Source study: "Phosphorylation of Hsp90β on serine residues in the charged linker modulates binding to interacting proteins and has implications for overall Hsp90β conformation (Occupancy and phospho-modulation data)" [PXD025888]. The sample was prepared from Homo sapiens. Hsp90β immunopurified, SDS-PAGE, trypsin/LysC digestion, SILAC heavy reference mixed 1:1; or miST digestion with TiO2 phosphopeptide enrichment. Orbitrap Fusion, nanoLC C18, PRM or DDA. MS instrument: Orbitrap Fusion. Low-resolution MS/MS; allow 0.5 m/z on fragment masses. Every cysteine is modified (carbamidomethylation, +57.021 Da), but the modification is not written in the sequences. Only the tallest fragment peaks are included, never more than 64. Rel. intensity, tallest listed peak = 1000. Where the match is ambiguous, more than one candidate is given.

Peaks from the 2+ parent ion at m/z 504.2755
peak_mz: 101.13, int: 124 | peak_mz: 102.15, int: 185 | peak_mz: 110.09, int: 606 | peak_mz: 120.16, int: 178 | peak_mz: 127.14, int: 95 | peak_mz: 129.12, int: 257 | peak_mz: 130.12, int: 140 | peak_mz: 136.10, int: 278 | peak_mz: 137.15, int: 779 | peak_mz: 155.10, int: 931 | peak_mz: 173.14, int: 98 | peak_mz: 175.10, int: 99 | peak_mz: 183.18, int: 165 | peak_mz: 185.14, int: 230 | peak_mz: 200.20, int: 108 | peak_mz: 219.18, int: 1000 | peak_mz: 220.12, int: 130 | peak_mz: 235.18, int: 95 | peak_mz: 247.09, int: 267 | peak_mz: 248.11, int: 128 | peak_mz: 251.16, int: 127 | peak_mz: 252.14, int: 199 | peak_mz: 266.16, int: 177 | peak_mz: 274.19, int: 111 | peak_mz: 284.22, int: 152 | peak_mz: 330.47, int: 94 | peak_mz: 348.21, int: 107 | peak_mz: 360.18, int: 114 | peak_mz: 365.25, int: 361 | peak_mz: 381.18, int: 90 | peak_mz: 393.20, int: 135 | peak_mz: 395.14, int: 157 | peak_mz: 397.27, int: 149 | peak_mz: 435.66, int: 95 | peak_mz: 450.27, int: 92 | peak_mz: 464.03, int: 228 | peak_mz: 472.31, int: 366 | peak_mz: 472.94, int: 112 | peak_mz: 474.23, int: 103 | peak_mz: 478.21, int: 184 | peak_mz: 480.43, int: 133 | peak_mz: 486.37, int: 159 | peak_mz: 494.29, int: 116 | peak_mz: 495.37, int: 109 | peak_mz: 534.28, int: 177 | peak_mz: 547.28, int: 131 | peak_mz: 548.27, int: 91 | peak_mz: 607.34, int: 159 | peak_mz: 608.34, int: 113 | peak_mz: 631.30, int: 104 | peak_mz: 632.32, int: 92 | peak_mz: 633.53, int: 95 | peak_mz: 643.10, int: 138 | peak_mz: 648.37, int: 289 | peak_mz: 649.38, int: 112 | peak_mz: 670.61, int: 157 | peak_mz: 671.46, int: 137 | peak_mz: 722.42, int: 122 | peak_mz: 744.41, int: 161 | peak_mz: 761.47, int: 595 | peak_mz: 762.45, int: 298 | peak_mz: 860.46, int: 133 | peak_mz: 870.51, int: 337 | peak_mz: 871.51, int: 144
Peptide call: M[Oxidation]VINHLEK[Label:13C(6)15N(2)]
Chance of being right: 99%
Formula: C37[13C]6H74N10[15N]2O13S
Monoisotopic mass: 1006.5361 Da
Error: +0.3 ppm
Protein: T-complex protein 1 subunit theta (CCT8, P50990)
Protein positions: 55-62
Measured neutral mass: 1006.536 Da
Order not fixed by the main ion series: none
Peak identities: imm H 110.09 | y1-18 137.15 | y1 155.10 | a2 219.18 | b2 247.09 | y2-18 266.16 | y2 284.22 | b3 360.18 | y6^2 381.18 | y3 397.27 | b4 474.23 | y4 534.28 | y5-17 631.30 | y5 648.37 | y5 isotope 649.38 | y6-17 744.41 | y6 761.47 | y6 isotope 762.45 | y7 860.46